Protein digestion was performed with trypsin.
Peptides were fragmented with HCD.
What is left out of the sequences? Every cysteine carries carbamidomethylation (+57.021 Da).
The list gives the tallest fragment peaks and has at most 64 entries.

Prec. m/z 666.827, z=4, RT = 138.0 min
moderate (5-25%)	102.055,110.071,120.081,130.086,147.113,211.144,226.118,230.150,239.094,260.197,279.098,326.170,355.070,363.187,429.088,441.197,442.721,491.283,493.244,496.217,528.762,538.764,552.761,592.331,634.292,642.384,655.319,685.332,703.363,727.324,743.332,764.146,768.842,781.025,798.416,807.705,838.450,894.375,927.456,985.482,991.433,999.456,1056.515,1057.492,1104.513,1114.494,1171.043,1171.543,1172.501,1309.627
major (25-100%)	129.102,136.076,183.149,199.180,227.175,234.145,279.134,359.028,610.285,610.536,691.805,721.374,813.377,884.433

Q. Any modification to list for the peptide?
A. Yes, the peptide bears deamidation on N5.

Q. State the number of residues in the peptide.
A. 22 amino acid residues.

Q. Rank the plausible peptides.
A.
1. LLPLN[Deamidated]DCRYALYDATYETKESK (highly likely, 90%)

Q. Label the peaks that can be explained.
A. 102.055: immonium E, 129.102: y1-18, 130.086: y1-17, 136.076: immonium Y, 147.113: y1, 183.149: int. LP-28, 199.180: a2, 211.144: int. LP, 227.175: b2, 230.150: int. TK, 234.145: y2, 279.098: int. YD, 326.170: int. PLN[Deamidated], 363.187: y3, 441.197: int. PLN[Deamidated]D, 442.721: y7(2+), 491.283: y4, 493.244: y8(2+), 528.762: y9(2+), 592.331: y5, 610.285: y20(4+), 610.536: y20(4+)+i, 703.363: y6-18, 721.374: y6, 743.332: y18(3+), 781.025: y19(3+), 813.377: y20(3+), 884.433: y7, 985.482: y8, 999.456: y16(2+), 1056.515: y9, 1114.494: y18(2+), 1171.043: y19(2+), 1171.543: y10